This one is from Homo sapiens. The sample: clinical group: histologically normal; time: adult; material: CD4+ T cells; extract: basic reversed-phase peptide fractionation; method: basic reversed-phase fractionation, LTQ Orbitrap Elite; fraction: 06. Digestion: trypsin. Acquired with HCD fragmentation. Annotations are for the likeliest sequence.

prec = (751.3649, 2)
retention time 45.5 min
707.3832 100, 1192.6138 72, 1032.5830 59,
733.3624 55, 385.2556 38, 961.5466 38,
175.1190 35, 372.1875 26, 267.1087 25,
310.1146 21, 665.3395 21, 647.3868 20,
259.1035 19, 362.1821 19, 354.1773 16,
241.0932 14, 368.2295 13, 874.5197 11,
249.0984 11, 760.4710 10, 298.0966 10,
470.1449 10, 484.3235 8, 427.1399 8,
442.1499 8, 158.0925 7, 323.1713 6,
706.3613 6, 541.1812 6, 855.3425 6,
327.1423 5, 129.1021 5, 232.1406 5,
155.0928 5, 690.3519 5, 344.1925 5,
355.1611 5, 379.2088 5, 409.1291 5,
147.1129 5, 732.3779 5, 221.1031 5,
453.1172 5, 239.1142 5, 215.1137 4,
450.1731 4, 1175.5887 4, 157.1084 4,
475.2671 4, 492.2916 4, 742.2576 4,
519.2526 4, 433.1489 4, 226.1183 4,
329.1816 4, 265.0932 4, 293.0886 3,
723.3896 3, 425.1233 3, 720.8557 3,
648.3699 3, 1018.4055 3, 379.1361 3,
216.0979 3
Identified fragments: 157.11 (y1-18), 158.09 (y1-17), 175.12 (y1), 298.10 (internal HC[+57.0215]), 310.11 (b2), 368.23 (y3-17), 385.26 (y3), 433.15 (internal C[+57.0215]ASN), 442.15 (a3), 470.14 (b3), 484.32 (y4), 541.18 (b4), 647.39 (y5), 665.34 (y11^2), 742.26 (b6), 760.47 (y6), 855.34 (b7), 874.52 (y7), 961.55 (y8), 1018.41 (b8), 1032.58 (y9), 1175.59 (y10-17), 1192.61 (y10)
Best hit: [+43.0058]-EHC[+57.0215]ASNIYVPIR, 0.99
Elemental formula: C64H100N20O20S | Intensity explained: 49% | Bonds covered: 10 of 11 | Protein: Actin-related protein 5 (ACTR5, Q9H9F9) | Taxon: Homo sapiens | Order not fixed by the main ion series: P10-I11